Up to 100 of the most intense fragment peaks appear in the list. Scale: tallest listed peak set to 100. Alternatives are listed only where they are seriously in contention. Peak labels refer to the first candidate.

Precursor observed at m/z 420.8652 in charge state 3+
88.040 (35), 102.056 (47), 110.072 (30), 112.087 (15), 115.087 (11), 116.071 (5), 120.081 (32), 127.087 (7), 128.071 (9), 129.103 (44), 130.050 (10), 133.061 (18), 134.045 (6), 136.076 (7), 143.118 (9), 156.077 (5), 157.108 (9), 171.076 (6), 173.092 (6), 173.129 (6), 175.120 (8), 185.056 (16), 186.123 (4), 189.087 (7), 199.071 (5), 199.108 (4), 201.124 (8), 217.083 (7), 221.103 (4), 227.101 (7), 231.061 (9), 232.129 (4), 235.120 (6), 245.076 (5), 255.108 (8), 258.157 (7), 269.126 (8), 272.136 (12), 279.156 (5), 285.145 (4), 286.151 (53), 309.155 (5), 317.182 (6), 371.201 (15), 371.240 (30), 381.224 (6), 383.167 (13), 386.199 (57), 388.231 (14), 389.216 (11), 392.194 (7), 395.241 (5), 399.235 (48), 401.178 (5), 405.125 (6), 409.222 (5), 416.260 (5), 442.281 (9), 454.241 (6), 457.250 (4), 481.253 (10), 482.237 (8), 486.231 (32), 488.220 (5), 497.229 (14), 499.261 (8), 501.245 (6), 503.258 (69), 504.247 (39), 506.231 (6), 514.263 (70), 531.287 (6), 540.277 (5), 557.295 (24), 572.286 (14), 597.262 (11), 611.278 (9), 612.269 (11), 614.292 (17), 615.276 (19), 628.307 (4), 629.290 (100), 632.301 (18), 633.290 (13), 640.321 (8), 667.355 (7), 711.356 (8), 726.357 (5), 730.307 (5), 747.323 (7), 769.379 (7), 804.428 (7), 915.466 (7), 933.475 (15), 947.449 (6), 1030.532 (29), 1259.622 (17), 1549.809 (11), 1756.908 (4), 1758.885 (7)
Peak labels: 134.045 is y1 | 389.216 is y3 | 504.247 is y4 | 633.290 is y5 | 747.323 is y6 | 488.220 is y8(2+) | 286.151 is b2 | 399.235 is b3 | 514.263 is b4 | 628.307 is b5 | 371.201 is y3-H2O | 486.231 is y4-H2O | 615.276 is y5-H2O | 730.307 is y6-NH3 | 269.126 is b2-NH3 | 381.224 is b3-H2O | 611.278 is b5-NH3 | 506.231 is b8-NH3(2+) | 258.157 is a2 | 371.240 is a3 | 383.167 is EDR-H2O internal | 401.178 is EDR internal | 88.040 is imm(D) | 102.056 is imm(E) | 112.087 is imm(R-NH3)
Leading candidate: RELDNEDRVD, 0.99
Modified residues: none
Calculated mass: 1259.5742 Da
Precursor error: -0.3 ppm
Matched intensity: 35%
Bonds covered: 7 of 9
Precursor neutral mass: 1259.574 Da
Order not fixed by the main ion series: R1-E2, R8-V9

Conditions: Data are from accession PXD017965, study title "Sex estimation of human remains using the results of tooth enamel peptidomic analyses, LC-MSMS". Sample source (organism): Homo sapiens. Enamel etched with 1.5 M HCl (three 4-min or one 10-min incubation), dried, desalted on SDB-XC StageTips; nanoLC on 50 cm C18 column, Q Exactive Plus, data-dependent HCD MS/MS. Sample details: material: tooth enamel (archaeological remains). Proteolytic digestion was not part of the sample preparation.